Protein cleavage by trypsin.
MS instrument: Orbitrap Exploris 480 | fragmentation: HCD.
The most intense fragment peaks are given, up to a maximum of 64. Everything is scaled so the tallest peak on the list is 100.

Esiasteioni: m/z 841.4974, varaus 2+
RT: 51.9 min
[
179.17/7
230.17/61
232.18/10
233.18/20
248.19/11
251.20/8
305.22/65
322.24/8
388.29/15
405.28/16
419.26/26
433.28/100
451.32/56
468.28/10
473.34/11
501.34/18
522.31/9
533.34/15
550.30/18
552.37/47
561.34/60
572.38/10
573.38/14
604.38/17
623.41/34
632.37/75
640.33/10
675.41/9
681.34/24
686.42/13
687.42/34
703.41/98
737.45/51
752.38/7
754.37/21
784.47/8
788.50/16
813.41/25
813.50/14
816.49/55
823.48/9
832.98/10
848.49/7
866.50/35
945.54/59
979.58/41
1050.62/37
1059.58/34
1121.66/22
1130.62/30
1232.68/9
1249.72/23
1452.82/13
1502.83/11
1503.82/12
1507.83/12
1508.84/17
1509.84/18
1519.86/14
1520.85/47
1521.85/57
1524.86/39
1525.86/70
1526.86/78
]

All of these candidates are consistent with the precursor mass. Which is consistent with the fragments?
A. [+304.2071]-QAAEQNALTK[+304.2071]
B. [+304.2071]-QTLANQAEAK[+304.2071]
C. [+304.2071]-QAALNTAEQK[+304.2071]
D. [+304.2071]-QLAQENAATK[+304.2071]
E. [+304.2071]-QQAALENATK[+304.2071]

E fits best.

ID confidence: 99%
Ion assignments:
ion	m/z
y1	451.32
y2	552.37
y3	623.41
y4	737.45
y5	866.50
y6	979.58
y7	1050.62
y8	1121.66
y9	1249.72
b1	433.28
b2	561.34
b3	632.37
b4	703.41
b5	816.49
b6	945.54
b7	1059.58
b8	1130.62
y5-H2O	848.49
y9-NH3	1232.68
a1	405.28
a2	533.34
a3	604.38
a4	675.41
a5	788.50
p-NH3^2	832.98
intact tag	305.22